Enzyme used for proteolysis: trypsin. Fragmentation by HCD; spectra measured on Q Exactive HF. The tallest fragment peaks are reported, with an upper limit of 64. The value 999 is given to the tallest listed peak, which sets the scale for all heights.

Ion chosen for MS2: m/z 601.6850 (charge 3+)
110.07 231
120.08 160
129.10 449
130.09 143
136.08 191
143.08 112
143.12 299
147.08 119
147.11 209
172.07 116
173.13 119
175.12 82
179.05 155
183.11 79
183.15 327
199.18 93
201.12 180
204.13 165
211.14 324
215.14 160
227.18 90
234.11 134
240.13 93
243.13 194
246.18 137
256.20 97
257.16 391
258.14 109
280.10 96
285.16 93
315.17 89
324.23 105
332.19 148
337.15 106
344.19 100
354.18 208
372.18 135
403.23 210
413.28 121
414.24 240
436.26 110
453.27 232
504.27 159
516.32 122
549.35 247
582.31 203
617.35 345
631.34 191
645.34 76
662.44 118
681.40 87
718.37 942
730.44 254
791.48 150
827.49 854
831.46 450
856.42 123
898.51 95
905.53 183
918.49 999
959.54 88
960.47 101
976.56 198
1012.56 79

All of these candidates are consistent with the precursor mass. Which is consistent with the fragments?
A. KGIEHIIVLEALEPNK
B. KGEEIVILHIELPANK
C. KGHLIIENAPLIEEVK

C. Number of matched b and y ions: 3 for A, 3 for B and 16 for C.

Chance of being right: 0.99
Marked peaks: immonium H 110.07; y(1)-H2O+ 129.10; y(1)-NH3+ 130.09; y(1)+ 147.11; y(2)+ 246.18; internal PLI 324.23; y(7)++ 414.24; b(4)+ 436.26; b(8)++ 453.27; y(4)+ 504.27; b(5)+ 549.35; internal PLIEE 582.31; y(5)+ 617.35; b(6)+ 662.44; y(6)+ 730.44; b(7)+ 791.48; y(7)+ 827.49; y(8)+ 898.51; b(8)+ 905.53; b(9)-NH3+ 959.54; b(9)+ 976.56; y(9)+ 1012.56